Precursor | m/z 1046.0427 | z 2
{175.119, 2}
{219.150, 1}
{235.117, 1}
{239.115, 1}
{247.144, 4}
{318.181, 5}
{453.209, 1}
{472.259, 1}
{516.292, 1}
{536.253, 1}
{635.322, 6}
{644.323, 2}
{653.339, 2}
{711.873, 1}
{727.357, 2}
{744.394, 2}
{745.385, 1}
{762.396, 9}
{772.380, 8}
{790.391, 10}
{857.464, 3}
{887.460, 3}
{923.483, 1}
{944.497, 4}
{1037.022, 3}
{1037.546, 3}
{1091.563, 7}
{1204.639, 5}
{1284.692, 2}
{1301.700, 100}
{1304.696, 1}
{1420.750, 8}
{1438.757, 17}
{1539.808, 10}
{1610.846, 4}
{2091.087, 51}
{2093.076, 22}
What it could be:
- VFAYATHPIFSGNAVNNLR (confidence 0.99)
Formula: C96H143N27O26
Intensity explained: 87%
Bond coverage: 12 of 18
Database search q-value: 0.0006
Protein's organism: Enterobacter cloacae
Precursor neutral mass: 2090.071 Da
Assignments:
{175.119, 2} (y1+)
{219.150, 1} (a2+)
{235.117, 1} (unknown)
{239.115, 1} (TH internal)
{247.144, 4} (b2+)
{318.181, 5} (b3+)
{453.209, 1} (unknown)
{472.259, 1} (unknown)
{516.292, 1} (y4+)
{536.253, 1} (unknown)
{635.322, 6} (b6-H2O+)
{644.323, 2} (unknown)
{653.339, 2} (b6+)
{711.873, 1} (unknown)
{727.357, 2} (unknown)
{744.394, 2} (unknown)
{745.385, 1} (unknown)
{762.396, 9} (a7+)
{772.380, 8} (b7-H2O+)
{790.391, 10} (b7+)
{857.464, 3} (y8+)
{887.460, 3} (y16++)
{923.483, 1} (unknown)
{944.497, 4} (y9+)
{1037.022, 3} (unknown)
{1037.546, 3} (prec-NH3++)
{1091.563, 7} (y10+)
{1204.639, 5} (y11+)
{1284.692, 2} (y12-NH3+)
{1301.700, 100} (y12+)
{1304.696, 1} (unknown)
{1420.750, 8} (y13-H2O+)
{1438.757, 17} (y13+)
{1539.808, 10} (y14+)
{1610.846, 4} (y15+)
{2091.087, 51} (prec+)
{2093.076, 22} (unknown)

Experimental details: The sample was obtained from Enterobacter cloacae. Sample details: strain: ATCC 23355; material: cell lysate; extract: streptavidin enrichment of click-labelled proteins. Peptides were produced with trypsin as the protease. Acquisition instrument: Q Exactive Plus. Fragment m/z values are singly charged equivalents where a charge could be assigned, and as recorded otherwise.